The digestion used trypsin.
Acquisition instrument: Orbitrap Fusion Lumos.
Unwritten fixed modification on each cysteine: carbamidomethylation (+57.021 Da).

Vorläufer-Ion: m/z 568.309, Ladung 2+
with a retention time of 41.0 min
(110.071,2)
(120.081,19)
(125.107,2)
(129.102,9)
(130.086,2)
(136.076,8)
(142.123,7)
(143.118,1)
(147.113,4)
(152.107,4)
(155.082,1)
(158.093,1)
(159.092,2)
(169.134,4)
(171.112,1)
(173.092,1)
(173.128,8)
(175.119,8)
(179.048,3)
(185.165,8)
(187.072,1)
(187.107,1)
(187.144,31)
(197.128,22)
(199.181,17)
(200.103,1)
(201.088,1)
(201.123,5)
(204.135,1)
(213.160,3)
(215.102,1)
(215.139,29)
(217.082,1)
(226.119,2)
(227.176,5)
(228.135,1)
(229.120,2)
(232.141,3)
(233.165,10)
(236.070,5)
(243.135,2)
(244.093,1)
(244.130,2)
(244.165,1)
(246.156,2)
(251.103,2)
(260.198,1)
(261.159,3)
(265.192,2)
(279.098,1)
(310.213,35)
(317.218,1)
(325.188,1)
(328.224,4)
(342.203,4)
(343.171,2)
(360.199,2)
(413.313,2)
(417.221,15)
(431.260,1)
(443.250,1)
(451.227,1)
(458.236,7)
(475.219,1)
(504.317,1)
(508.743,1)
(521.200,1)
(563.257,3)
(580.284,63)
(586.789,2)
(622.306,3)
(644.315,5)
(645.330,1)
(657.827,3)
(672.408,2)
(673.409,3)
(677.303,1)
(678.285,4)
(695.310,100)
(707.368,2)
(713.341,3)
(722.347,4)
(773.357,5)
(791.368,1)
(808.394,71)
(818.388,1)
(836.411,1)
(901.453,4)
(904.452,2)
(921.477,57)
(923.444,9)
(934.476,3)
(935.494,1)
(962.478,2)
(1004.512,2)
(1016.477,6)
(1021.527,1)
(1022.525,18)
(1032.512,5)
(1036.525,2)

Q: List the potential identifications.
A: LTLIDYGNAR, confident

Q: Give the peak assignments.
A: {"695.310": "y6", "808.394": "y7", "580.284": "y5", "921.477": "y8", "310.213": "b3-18", "187.144": "a2", "215.139": "b2", "197.128": "b2-18", "1022.525": "y9", "199.181": "internal LI-28", "417.221": "y4", "136.076": "immonium Y", "175.119": "y1", "201.123": "internal ID-28", "227.176": "internal LI", "342.203": "internal LID", "328.224": "b3", "678.285": "y6-17", "563.257": "y5-17", "343.171": "y3-17", "229.120": "internal ID", "1004.512": "y9-18", "251.103": "internal DY-28", "246.156": "y2", "360.199": "y3", "904.452": "y8-17", "279.098": "internal DY", "677.303": "y6-18", "791.368": "y7-17", "158.093": "y1-17", "443.250": "internal TLID"}

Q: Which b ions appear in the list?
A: b2 and b3.